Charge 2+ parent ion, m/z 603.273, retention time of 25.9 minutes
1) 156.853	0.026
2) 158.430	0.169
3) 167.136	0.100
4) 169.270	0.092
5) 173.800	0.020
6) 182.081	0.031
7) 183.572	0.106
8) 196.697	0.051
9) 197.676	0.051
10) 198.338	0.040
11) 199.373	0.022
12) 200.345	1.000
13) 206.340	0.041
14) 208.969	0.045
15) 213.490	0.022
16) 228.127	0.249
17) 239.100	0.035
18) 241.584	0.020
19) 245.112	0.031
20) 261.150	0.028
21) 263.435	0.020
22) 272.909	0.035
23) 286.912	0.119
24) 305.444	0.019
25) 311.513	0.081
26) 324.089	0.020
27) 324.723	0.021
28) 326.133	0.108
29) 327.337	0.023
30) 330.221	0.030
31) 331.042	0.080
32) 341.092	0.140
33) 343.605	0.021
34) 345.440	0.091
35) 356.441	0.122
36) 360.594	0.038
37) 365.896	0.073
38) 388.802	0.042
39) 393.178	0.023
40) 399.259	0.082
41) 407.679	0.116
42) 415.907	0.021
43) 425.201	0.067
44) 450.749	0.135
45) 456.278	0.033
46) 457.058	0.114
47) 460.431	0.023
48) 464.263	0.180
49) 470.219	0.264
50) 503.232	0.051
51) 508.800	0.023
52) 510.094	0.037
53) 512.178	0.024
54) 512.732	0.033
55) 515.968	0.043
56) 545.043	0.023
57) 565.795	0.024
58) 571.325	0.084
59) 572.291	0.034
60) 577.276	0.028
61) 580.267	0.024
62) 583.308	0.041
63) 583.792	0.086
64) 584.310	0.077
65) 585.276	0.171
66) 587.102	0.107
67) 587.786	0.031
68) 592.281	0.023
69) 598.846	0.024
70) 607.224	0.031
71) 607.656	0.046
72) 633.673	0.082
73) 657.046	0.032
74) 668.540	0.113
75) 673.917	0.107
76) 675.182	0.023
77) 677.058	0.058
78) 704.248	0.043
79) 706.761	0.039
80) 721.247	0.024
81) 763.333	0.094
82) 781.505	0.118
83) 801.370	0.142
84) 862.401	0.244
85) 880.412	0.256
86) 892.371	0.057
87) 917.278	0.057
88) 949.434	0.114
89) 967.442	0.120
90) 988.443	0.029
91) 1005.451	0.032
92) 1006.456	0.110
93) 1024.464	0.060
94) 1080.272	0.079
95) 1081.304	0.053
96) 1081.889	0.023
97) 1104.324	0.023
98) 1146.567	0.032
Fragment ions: 182.081: y1 +Y | 239.100: y2 +G | 326.133: y3 +S | 425.201: y4 +V | 892.371: y9 | 1005.451: y10 +L | 503.232: y10^2+ | 880.412: b9 | 967.442: b10 +S | 1024.464: b11 +G | 512.732: b11^2+ | 577.276: b6-H2O | 763.333: b8-H2O | 862.401: b9-H2O | 949.434: b10-H2O | 1006.456: b11-H2O
Proposed sequence: EALGHSGEVSGY (very high)
Calculated monoisotopic mass: 1204.5360 Da | Cleavages seen: 6 of 11 | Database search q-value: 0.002 | Measured neutral mass: 1204.531 Da

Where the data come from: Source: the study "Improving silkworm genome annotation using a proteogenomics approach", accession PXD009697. Organism of origin: Bombyx mori. Digestion was done with trypsin. Measurements were performed with LTQ Orbitrap as the instrument.